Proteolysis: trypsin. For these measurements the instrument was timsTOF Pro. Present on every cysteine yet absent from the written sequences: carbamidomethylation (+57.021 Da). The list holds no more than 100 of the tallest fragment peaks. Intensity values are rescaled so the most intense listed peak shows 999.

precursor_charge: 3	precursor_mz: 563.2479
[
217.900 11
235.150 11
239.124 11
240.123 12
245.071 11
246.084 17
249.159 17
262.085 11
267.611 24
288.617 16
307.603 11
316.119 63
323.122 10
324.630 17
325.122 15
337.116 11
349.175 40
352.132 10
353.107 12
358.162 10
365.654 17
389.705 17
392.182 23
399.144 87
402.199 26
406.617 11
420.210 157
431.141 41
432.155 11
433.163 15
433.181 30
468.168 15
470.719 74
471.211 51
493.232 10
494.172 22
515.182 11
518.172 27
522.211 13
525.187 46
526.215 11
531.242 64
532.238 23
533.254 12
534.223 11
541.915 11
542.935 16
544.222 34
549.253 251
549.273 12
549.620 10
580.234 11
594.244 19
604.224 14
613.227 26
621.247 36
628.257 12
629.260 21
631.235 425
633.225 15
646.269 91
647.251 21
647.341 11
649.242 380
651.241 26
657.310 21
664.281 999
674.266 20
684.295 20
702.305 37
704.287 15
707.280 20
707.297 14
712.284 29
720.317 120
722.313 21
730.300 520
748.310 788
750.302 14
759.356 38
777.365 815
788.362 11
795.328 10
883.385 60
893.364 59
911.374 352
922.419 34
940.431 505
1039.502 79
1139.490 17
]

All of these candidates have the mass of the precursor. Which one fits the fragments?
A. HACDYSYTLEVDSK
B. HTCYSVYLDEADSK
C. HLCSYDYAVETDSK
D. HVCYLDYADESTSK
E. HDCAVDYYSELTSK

Chosen: B (HTCYSVYLDEADSK). Looking at matched b and y ions, we get 1 for A, 14 for B, 1 for C, 0 for D and 0 for E.

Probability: 99%
Peak annotations: 262.09 -> int(TC), 316.12 -> b5-H2O 2+, 325.12 -> b5 2+, 349.18 -> y3, 358.16 -> int(LDE), 365.65 -> b6-H2O 2+, 392.18 -> int(YLD), 399.14 -> b3, 402.20 -> y4-H2O, 420.21 -> y4, 431.14 -> int(DEAD), 470.72 -> y8 2+, 531.24 -> y5-H2O, 549.25 -> y5, 621.25 -> a5, 631.24 -> b5-H2O, 646.27 -> y6-H2O, 647.25 -> y6-NH3, 649.24 -> b5, 664.28 -> y6, 720.32 -> a6, 730.30 -> b6-H2O, 748.31 -> b6, 759.36 -> y7-H2O, 777.37 -> y7, 883.39 -> a7, 893.36 -> b7-H2O, 911.37 -> b7, 922.42 -> y8-H2O, 940.43 -> y8, 1039.50 -> y9, 1139.49 -> b9